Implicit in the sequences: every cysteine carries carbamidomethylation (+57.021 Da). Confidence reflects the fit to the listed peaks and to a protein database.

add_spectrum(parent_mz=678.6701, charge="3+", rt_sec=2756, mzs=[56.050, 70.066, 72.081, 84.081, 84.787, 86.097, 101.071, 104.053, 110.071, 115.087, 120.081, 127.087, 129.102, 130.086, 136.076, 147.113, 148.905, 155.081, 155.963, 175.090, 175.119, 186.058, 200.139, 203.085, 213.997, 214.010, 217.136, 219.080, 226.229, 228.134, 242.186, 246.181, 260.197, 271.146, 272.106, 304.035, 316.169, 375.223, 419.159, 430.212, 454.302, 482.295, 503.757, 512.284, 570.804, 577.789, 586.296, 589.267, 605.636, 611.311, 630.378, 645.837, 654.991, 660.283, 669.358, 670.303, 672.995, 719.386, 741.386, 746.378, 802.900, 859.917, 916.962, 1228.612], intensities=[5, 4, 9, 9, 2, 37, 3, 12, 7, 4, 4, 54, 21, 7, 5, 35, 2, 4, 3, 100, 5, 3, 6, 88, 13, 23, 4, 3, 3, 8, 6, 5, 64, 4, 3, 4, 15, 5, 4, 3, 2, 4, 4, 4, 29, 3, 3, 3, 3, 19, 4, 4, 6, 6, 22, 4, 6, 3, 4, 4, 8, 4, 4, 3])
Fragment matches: 147.113 -> y1 | 260.197 -> y2 | 375.223 -> y3 | 512.284 -> y4 | 741.386 -> y6 | 503.757 -> y8++ | 802.900 -> y13++ | 859.917 -> y14++ | 611.311 -> y15+++ | 654.991 -> y16+++ | 203.085 -> b2 | 316.169 -> b3 | 430.212 -> b4 | 129.102 -> y1-H2O | 130.086 -> y1-NH3 | 242.186 -> y2-H2O | 175.090 -> a2 | 672.995 -> precursor-NH3+++ | 200.139 -> int. LN-CO | 228.134 -> int. LN | 84.081 -> immonium K-NH3 | 86.097 -> immonium L/I | 101.071 -> immonium Q | 104.053 -> immonium M | 110.071 -> immonium H | 120.081 -> immonium F
Candidate: AMLNNSHIFHQTQHDLK [secure]
PTMs: none
Molecular formula: C88H136N28O26S
Share of listed intensity explained: 65%
From protein: Dihydrolipoyl dehydrogenase (CNAG_07004, J9VKA9)
Organism: Cryptococcus neoformans
Measured neutral mass: 2032.988 Da

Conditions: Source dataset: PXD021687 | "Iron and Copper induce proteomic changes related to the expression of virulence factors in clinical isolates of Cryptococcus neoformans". The biological source of the sample is Cryptococcus neoformans VNI. Sample conditions: strain: clinical isolate 2807 (VNI); material: cytoplasmic protein extract of yeast cells; medium: minimal medium. Protein digestion was performed with trypsin. The data come from Q Exactive HF.